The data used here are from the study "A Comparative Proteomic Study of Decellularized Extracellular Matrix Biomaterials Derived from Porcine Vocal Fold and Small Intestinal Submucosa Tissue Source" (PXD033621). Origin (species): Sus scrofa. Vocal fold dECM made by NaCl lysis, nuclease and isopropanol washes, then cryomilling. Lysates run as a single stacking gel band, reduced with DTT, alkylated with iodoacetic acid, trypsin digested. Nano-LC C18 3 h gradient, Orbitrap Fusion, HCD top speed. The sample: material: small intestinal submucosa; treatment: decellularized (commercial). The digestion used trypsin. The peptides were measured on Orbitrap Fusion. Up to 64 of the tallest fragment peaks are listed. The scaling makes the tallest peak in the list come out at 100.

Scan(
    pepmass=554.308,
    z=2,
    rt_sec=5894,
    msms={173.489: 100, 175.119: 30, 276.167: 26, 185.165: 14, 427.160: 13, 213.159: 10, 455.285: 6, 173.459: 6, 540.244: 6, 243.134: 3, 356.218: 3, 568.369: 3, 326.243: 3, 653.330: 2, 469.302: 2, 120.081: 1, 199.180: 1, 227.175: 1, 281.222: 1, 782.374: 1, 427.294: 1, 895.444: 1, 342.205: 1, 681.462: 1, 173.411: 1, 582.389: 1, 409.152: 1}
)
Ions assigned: 175.119 -> y1, 276.167 -> y2, 427.160 -> y3, 540.244 -> y4, 653.330 -> y5, 782.374 -> y6, 213.159 -> b2, 326.243 -> b3, 455.285 -> b4, 568.369 -> b5, 409.152 -> y3-H2O, 185.165 -> a2, 427.294 -> a4, 199.180 -> int(LI-CO), 227.175 -> int(LI), 243.134 -> int(IE), 356.218 -> int(LIE), 469.302 -> int(LIEI)
Best match: VLIEILC[Trioxidation]TR, very likely
Modifications: trioxidation on C7 | Chemical formula: C47H86N12O16S | Monoisotopic mass: 1106.6005 Da | Cleavages seen: 7 of 8 | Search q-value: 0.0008 | Precursor neutral mass: 1106.601 Da | Stretches of unproven order: V1-L2